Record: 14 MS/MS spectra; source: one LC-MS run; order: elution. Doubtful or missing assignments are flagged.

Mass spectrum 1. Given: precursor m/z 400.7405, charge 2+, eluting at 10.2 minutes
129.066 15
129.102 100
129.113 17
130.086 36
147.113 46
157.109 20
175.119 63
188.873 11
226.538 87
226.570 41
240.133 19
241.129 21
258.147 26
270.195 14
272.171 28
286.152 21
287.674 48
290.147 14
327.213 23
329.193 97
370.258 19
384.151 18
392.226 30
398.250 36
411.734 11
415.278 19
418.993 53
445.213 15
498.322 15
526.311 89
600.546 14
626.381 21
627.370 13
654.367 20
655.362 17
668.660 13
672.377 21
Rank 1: RVAAQQK
Estimated probability: 65%
Also possible: other, 35%
Matched peaks:
147.11,y1
327.21,b3
398.25,b4
526.31,b5
654.37,b6
129.10,y1-H2O
130.09,y1-NH3
258.15,y2-NH3
129.11,a1
370.26,a4
392.23,precursor-NH3 2+

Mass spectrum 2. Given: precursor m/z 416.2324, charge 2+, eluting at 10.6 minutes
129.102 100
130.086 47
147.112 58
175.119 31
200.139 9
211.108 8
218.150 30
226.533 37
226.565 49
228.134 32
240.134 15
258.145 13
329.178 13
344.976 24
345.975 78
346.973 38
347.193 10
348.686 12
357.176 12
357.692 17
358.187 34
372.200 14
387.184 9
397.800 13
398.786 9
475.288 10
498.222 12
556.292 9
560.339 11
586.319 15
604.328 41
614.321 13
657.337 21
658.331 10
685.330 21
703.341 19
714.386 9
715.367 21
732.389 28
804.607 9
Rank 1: VQEKEAK
Estimated probability: 98%
Also possible: nothing close
Precursor mass error: +0.6 ppm
Cleavages seen: 6 of 6
Order not fixed by the main ion series: none
Matched peaks:
147.11,y1
218.15,y2
347.19,y3
475.29,y4
604.33,y5
732.39,y6
228.13,b2
357.18,b3
614.32,b5
129.10,y1-H2O
130.09,y1-NH3
586.32,y5-H2O
715.37,y6-NH3
357.69,y6-H2O 2+
358.19,y6-NH3 2+
211.11,b2-NH3
200.14,a2
240.13,EK-H2O internal
258.15,EK internal

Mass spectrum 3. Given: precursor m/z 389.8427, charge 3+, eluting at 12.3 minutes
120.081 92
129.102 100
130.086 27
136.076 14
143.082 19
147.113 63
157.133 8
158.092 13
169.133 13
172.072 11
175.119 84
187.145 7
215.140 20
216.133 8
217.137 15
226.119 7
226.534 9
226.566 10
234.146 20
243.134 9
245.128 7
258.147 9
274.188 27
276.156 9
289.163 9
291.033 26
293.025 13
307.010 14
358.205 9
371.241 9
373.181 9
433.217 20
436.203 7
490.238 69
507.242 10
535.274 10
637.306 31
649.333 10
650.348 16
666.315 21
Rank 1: SQDEASGSTSAK
Estimated probability: 50%
Also possible: other, 50%
Matched peaks:
147.11,y1
637.31,y7
129.10,y1-H2O
130.09,y1-NH3

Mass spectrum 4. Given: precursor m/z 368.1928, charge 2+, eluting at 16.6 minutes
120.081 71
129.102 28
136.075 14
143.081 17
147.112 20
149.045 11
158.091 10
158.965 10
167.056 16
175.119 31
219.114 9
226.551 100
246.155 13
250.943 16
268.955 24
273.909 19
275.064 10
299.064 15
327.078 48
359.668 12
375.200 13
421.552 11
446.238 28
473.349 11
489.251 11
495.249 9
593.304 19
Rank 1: AAFAEAR
Estimated probability: 90%
Also possible: nothing close
Precursor mass error: -0.1 ppm
Cleavages seen: 5 of 6
Order not fixed by the main ion series: none
Matched peaks:
175.12,y1
246.16,y2
375.20,y3
446.24,y4
593.30,y5
143.08,b2
158.09,y1-NH3
120.08,imm(F)

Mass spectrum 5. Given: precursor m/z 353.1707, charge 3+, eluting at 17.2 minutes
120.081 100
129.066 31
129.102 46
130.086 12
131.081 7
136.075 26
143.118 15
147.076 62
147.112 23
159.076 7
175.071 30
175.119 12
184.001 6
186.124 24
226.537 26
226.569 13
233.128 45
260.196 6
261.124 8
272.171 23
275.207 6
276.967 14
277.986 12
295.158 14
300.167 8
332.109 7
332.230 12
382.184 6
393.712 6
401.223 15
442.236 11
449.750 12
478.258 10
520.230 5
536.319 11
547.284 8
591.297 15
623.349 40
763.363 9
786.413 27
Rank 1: no peptide assigned

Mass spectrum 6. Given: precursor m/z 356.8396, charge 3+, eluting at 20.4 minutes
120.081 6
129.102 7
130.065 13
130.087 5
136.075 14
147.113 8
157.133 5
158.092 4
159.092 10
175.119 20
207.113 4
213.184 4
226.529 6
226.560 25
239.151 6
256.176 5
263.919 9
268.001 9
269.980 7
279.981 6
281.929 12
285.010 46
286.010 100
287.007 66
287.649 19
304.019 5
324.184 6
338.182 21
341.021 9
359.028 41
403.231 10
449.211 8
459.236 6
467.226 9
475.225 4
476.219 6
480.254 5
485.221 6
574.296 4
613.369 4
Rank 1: VRC[Carbamidomethyl]WEYR
Estimated probability: 90%
Also possible: nothing close
Precursor mass error: -0.1 ppm
Cleavages seen: 5 of 6
Order not fixed by the main ion series: C3-W4
Matched peaks:
175.12,y1
338.18,y2
467.23,y3
485.22,y6 2+
256.18,b2
158.09,y1-NH3
449.21,y3-H2O
476.22,y6-H2O 2+
239.15,b2-NH3
120.08,b2-NH3 2+
136.08,imm(Y)
159.09,imm(W)

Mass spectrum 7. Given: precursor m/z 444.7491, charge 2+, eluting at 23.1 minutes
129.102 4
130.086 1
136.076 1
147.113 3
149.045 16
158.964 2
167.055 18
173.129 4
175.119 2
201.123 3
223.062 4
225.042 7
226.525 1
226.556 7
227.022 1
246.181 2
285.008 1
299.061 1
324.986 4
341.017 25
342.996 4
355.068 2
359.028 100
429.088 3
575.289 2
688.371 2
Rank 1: SLLSAGGQR
Estimated probability: 55%
Also possible: other, 45%
Matched peaks:
175.12,y1
575.29,y6
688.37,y7
201.12,b2
173.13,a2

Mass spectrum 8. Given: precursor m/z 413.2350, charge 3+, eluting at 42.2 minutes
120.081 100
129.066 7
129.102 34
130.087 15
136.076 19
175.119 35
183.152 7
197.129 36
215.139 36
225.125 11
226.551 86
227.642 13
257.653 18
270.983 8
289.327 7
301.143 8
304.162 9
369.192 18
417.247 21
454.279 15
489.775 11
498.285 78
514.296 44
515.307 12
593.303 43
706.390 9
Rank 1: none found

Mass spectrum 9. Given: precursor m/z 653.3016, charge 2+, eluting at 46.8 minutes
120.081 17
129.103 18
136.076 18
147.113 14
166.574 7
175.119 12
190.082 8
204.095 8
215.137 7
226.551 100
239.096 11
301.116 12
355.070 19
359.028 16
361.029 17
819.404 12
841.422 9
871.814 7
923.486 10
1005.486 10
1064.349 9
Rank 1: DGQWEVDTVEK
Estimated probability: 90%
Also possible: nothing close
Precursor mass error: +0.1 ppm
Cleavages seen: 3 of 10
Order not fixed by the main ion series: D1-Q3, E5-E10
Matched peaks:
147.11,y1
819.40,y7
1005.49,y8
301.12,b3
129.10,y1-H2O

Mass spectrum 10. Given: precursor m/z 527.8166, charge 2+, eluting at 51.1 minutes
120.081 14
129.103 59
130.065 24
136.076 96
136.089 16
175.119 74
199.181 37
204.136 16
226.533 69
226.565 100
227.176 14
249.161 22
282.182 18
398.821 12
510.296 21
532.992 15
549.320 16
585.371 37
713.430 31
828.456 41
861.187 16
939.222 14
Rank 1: LLDQPILSR
Estimated probability: 90%
Also possible: nothing close
Precursor mass error: +0.4 ppm
Cleavages seen: 4 of 8
Order not fixed by the main ion series: P5-S8
Matched peaks:
175.12,y1
585.37,y5
713.43,y6
828.46,y7
227.18,b2
199.18,a2

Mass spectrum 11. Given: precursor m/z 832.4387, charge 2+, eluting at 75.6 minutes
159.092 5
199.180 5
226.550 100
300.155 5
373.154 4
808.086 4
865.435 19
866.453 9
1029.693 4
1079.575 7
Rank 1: LGEWVTIPTTYAGGAK
Estimated probability: 60%
Also possible: other, 40%
Matched peaks:
865.44,y9
1079.58,y11
300.16,b3
373.15,GEW internal
159.09,imm(W)

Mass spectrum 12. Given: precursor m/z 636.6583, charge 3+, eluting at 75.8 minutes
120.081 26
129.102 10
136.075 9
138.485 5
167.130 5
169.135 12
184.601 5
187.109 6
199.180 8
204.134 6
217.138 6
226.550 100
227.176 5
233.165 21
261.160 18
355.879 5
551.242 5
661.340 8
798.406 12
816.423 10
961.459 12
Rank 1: IFLMSGNALYHAAAWSR
Estimated probability: 90%
Also possible: nothing close
Precursor mass error: +1.0 ppm
Cleavages seen: 4 of 16
Order not fixed by the main ion series: I1-F2, L3-L9, A12-R17
Matched peaks:
661.34,y6
798.41,y7
961.46,y8
261.16,b2
816.42,b8-H2O
233.17,a2
120.08,imm(F)
136.08,imm(Y)

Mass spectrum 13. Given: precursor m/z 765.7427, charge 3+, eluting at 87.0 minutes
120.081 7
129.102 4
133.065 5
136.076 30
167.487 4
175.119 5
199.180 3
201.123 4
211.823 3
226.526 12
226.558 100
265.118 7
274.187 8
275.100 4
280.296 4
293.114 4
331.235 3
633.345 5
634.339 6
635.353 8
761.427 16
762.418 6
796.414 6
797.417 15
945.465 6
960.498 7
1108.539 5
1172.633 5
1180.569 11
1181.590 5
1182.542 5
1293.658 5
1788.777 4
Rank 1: no reliable match

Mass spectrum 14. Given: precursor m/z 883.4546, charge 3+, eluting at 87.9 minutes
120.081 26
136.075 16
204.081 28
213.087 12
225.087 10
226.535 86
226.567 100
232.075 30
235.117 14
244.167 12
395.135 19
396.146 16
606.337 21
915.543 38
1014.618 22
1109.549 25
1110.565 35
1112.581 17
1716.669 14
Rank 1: QAASAAEIDNENLREQVQHLQKR
Estimated probability: 60%
Also possible: FSDAFKQENPDVQQVWVQTLLR, 15%; other, 25%
More than one peptide fits the precursor and some of the fragments.
Matched peaks (best match):
1110.57,y18 2+
1109.55,b20 2+

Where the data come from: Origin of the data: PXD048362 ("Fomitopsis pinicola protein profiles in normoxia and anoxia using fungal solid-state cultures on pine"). Sample from Fomitopsis pinicola. Protein digestion was performed with trypsin. Instrument of acquisition: Orbitrap Exploris 480.